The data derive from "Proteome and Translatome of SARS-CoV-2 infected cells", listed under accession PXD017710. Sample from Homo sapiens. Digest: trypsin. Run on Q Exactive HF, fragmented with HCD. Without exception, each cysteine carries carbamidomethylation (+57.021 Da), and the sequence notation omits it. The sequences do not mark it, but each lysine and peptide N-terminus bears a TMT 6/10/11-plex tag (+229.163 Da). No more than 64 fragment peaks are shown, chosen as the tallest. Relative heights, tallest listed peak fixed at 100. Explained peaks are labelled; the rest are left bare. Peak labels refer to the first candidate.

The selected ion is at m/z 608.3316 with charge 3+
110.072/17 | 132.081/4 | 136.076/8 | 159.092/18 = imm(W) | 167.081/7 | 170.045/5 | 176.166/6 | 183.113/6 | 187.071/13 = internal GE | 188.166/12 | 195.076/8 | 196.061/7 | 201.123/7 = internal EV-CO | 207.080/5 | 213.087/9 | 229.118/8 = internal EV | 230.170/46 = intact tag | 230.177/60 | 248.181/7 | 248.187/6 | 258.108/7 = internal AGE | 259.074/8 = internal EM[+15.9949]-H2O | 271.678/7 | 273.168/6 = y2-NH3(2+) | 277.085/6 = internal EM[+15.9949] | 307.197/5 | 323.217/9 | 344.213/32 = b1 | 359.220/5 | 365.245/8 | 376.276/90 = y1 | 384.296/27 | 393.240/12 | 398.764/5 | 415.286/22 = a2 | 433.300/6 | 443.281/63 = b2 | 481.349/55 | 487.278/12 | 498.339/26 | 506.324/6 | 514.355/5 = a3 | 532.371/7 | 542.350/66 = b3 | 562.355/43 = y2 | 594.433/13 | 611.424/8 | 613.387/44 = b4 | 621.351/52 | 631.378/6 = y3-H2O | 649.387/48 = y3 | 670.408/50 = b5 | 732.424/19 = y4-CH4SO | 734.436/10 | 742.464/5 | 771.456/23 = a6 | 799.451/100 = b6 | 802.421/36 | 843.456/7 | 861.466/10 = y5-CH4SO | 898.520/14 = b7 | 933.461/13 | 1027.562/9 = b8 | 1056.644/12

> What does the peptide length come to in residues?
Its length is 12 residues.

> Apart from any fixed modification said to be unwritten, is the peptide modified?
Yes, this peptide carries oxidation on M9.

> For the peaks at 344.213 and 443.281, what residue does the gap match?
Taking the difference yields 99.068, in agreement with valine (V), residue mass 99.068.

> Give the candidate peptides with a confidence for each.
NVVAGEVEM[+15.9949]SWK
Probability correct: 99%
Not ruled out: none

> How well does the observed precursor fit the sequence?
The m/z should be 608.3306 in theory, so the error is +1.6 ppm.